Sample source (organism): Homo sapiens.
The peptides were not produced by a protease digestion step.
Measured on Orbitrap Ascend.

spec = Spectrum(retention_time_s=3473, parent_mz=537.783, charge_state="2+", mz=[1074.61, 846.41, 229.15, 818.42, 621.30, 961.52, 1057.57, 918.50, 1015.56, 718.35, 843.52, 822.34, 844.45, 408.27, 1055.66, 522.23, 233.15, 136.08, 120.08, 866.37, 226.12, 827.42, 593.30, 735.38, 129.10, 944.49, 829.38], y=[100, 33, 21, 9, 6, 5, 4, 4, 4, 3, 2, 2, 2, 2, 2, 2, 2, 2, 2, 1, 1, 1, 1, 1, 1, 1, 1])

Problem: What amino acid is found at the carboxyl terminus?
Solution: Leucine or isoleucine, i.e. L/I.

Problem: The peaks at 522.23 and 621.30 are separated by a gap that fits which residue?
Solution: For a gap of 99.07, the match is valine (V), with residue mass 99.07.

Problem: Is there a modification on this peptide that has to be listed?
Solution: None.

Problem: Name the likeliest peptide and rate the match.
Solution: SYRDVPQPL
Assignment confidence: confident, 99%
Could also be: none

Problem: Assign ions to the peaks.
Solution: b7 = 846.41, y2 = 229.15, a7 = 818.42, b5 = 621.30, b6 = 718.35, b4 = 522.23, immonium Y = 136.08, a5 = 593.30, b7-NH3 = 829.38

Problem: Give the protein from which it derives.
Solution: Protein transport protein Sec24A (SEC24A, O95486), residues 230 to 238.

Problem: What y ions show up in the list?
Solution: y2.

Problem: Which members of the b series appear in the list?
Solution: b4, b5, b6 and b7.

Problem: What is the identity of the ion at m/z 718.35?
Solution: m/z 718.35 is due to b6, that is, the first 6 residues (SYRDVP), charge 1+.